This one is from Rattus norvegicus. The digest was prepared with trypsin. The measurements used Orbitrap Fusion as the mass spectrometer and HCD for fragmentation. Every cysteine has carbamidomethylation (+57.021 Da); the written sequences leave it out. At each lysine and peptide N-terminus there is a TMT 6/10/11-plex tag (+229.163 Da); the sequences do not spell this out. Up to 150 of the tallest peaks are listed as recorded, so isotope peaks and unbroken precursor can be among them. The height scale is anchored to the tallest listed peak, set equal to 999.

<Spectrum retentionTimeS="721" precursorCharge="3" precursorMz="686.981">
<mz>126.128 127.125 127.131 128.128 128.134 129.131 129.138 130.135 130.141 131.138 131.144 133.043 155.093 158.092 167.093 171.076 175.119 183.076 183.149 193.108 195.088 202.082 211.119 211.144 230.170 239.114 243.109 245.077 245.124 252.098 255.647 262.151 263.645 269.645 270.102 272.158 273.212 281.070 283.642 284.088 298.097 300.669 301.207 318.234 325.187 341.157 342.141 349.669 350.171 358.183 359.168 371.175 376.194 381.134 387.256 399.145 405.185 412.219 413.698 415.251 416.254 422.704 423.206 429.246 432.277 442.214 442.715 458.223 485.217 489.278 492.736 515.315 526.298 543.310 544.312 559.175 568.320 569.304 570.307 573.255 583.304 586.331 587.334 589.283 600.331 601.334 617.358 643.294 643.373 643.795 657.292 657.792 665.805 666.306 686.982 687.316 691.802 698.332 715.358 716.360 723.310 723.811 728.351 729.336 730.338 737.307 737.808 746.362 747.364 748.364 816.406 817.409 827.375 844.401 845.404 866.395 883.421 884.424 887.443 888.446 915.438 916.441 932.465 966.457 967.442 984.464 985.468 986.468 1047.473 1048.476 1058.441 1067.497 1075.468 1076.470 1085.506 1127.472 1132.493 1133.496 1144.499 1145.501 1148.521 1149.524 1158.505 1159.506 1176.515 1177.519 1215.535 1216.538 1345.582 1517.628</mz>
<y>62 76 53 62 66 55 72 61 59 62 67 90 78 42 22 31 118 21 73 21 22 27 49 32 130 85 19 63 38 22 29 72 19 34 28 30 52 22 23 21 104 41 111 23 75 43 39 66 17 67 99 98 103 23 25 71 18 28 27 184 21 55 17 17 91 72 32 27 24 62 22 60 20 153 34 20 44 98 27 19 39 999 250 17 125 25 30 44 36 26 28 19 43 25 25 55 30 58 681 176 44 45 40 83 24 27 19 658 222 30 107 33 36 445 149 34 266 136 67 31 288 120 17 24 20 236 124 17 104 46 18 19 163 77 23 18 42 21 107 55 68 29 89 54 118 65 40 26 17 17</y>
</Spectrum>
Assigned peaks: {"175.119": "y1", "262.151": "y2", "376.194": "y3", "489.278": "y4", "586.331": "y5", "746.362": "y6", "883.421": "y7", "442.214": "y7++", "984.464": "y8", "492.736": "y8++", "1144.499": "y9", "1215.535": "y10", "301.207": "b1", "415.251": "b2", "543.310": "b3", "600.331": "b4", "715.358": "b5", "844.401": "b6", "915.438": "b7", "1075.468": "b8", "1176.515": "b9", "657.292": "b10++", "737.307": "b11++", "158.092": "y1-NH3", "245.124": "y2-NH3", "358.183": "y3-H2O", "359.168": "y3-NH3", "568.320": "y5-H2O", "569.304": "y5-NH3", "728.351": "y6-H2O", "729.336": "y6-NH3", "866.395": "y7-NH3", "966.457": "y8-H2O", "967.442": "y8-NH3", "1127.472": "y9-NH3", "583.304": "b4-NH3", "698.332": "b5-NH3", "827.375": "b6-NH3", "1058.441": "b8-NH3", "1158.505": "b9-H2O", "273.212": "a1", "387.256": "a2", "515.315": "a3", "816.406": "a6", "887.443": "a7", "1047.473": "a8", "1148.521": "a9", "686.982": "precursor+++", "183.149": "int PI-CO", "202.082": "int NS", "211.119": "int TH-CO", "211.144": "int PI", "239.114": "int TH", "243.109": "int NQ", "245.077": "int DE", "270.102": "int HC-CO", "298.097": "int HC", "325.187": "int PIN", "371.175": "int CPI", "381.134": "int CTH-H2O", "399.145": "int CTH", "412.219": "int PINS", "485.217": "int CPIN", "559.175": "int CTHC", "133.043": "imm(C(cam))", "230.170": "tag ion", "126.128": "reporter", "127.125": "reporter", "127.131": "reporter", "128.128": "reporter", "128.134": "reporter", "129.131": "reporter", "129.138": "reporter", "130.135": "reporter", "130.141": "reporter", "131.138": "reporter", "131.144": "reporter", "416.254": "b2 isotope", "442.715": "y7++ isotope", "544.312": "b3 isotope", "570.307": "y5-NH3 isotope", "587.334": "y5 isotope", "601.334": "b4 isotope", "657.792": "b10++ isotope", "687.316": "precursor+++ isotope", "716.360": "b5 isotope", "730.338": "y6-NH3 isotope", "737.808": "b11++ isotope", "747.364": "y6 isotope", "748.364": "y6 2nd isotope", "817.409": "a6 isotope", "845.404": "b6 isotope", "884.424": "y7 isotope", "888.446": "a7 isotope", "916.441": "b7 isotope", "985.468": "y8 isotope", "986.468": "y8 2nd isotope", "1048.476": "a8 isotope", "1076.470": "b8 isotope", "1145.501": "y9 isotope", "1149.524": "a9 isotope", "1159.506": "b9-H2O isotope", "1177.519": "b9 isotope", "1216.538": "y10 isotope"}
Candidate: ANQGDEACTHCPINSR (0.99)
PTMs: only the fixed ones; Chemical formula: C78[13C]4H132N27[15N]O30S2; Share of listed intensity explained: 88%; Backbone bonds with an ion: 15 of 15; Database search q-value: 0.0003; Residues whose order the peaks leave open: none